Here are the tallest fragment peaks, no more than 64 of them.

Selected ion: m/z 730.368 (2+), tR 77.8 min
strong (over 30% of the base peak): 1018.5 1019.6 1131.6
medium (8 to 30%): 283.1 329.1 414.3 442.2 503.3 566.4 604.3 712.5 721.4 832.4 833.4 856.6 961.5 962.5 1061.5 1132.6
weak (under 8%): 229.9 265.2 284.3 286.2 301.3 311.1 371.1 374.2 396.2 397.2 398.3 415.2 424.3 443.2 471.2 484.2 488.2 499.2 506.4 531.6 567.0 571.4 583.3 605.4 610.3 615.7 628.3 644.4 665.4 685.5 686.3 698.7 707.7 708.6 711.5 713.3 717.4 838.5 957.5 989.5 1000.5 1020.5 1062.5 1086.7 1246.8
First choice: GDGVIGEDITENLK (99%)
Chemical formula: C61H102N16O25
Theoretical neutral mass: 1458.7202 Da
Explained intensity: 74%
Protein: DNA ligase (ligA, A0A7W0C0I8)
Residues: 137-150
Species: Thermaerobacillus caldiproteolyticus
Observed mass: 1458.721 Da
Order not fixed by the main ion series: G1-D2, N12-K14
Peak identities: y3+ (374.2), y4+ (503.3), y5+ (604.3), y6+ (717.4), y7+ (832.4), y8+ (961.5), y9+ (1018.5), y10+ (1131.6), y10++ (566.4), y12++ (644.4), b3+ (229.9), b4+ (329.1), b5+ (442.2), b6+ (499.2), b7+ (628.3), b10+ (957.5), y9-H2O+ (1000.5), b4-H2O+ (311.1), b5-H2O+ (424.3), b7-H2O+ (610.3), b9-H2O+ (838.5), a4+ (301.3), a5+ (414.3), a6+ (471.2), parent-H2O++ (721.4), b5+ iso1 (443.2), y5+ iso1 (605.4), y7+ iso1 (833.4), y8+ iso1 (962.5), y9+ iso1 (1019.6), y10+ iso1 (1132.6)

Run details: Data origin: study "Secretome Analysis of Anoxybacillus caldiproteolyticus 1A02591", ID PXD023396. Sample from Thermaerobacillus caldiproteolyticus. The sample: strain: 1A02591; material: culture supernatant (secretome); medium: casein medium (0.3% casein, 0.2% yeast extract, artificial seawater, pH 7.5); time: 12 h growth at 55°C; extract: TCA/acetone precipitated proteins, trypsin digest; genome: JAEILW000000000. The digesting enzyme was trypsin. The spectra come from LTQ Orbitrap Elite, and fragmentation was by CID. Fragment masses are of low resolution, good to about 0.5 m/z.